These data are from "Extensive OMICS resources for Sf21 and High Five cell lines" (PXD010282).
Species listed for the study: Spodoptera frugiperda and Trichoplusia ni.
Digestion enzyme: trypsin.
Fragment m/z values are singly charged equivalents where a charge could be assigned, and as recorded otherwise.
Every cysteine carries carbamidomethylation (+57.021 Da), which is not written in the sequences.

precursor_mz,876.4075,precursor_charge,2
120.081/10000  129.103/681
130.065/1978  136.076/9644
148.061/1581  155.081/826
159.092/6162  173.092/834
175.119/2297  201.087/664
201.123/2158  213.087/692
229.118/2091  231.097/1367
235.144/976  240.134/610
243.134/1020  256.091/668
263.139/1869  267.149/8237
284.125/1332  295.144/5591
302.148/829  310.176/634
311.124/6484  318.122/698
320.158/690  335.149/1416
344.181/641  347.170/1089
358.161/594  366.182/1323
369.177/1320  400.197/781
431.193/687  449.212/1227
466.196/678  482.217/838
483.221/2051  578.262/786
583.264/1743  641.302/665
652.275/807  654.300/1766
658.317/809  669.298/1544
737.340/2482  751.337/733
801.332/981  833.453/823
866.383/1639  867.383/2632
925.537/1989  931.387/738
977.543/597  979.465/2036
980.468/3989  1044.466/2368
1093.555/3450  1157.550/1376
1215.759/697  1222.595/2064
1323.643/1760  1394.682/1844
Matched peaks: 120.081 is imm. F; 267.149 is a2; 295.144 is b2; 737.340 is y6-CH4SO; 175.119 is y1; 979.465 is y8-CH4SO; 654.300 is y5; 583.264 is y4; 866.383 is y7-CH4SO; 335.149 is y2; 366.182 is b3; 449.212 is b4-H2O; 801.332 is y6; 482.217 is y3; 302.148 is internal FAT-H2O; 578.262 is b5-H2O; 318.122 is y2-NH3; 320.158 is internal FAT; 344.181 is internal TEI
Putative IDs:
1. FFATEILEM(+15.99)ATFCR, 99%
Mods: oxidation on M9
Elemental formula: C79H118N18O23S2
Theoretical neutral mass: 1750.8059 Da
Explained intensity: 37%
Backbone bonds with an ion: 8 of 13
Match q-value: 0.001
Precursor neutral mass: 1750.800 Da
Order not shown by the fragments: T4-E8